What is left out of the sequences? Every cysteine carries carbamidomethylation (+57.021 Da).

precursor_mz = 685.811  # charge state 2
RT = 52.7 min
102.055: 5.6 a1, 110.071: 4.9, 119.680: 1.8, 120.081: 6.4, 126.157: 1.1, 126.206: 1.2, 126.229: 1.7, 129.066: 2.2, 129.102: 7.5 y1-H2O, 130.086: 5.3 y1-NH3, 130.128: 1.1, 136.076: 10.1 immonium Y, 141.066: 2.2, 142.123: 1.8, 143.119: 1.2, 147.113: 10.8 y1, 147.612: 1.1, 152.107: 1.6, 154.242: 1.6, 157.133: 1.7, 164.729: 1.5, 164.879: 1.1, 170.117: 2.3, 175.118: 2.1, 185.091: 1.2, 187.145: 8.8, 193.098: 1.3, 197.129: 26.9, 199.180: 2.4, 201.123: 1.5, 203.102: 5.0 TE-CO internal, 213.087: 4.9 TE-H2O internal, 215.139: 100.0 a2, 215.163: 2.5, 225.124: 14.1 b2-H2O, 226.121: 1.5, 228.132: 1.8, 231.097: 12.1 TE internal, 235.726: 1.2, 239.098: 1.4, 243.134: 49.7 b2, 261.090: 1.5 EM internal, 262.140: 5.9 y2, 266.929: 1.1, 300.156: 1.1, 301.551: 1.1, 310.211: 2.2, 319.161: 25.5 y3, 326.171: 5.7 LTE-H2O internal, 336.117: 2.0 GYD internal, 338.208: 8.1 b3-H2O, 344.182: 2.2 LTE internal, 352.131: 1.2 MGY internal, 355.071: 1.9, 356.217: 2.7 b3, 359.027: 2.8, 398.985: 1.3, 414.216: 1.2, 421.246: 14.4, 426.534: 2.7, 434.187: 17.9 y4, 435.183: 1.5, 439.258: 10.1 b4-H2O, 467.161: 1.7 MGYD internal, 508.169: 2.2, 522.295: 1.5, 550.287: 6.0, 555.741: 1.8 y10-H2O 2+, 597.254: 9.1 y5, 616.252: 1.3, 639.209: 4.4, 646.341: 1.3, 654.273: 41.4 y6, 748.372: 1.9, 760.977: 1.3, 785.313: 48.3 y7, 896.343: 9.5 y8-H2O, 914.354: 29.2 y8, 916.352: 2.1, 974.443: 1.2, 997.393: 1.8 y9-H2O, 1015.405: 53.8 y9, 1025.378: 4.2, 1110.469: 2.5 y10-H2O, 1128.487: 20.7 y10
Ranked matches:
  ELLTEMGYDGDK (0.99)
Modifications: none | Calculated mass: 1369.6071 Da | Explained intensity: 78% | Backbone bonds with an ion: 10 of 11 | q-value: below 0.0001 | Order not fixed by the main ion series: E1-L2

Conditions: Taxonomy: Drosophila melanogaster. The sample: material: flight muscle. Digestion was done with trypsin. Note that the data were acquired on Q Exactive HF with HCD fragmentation.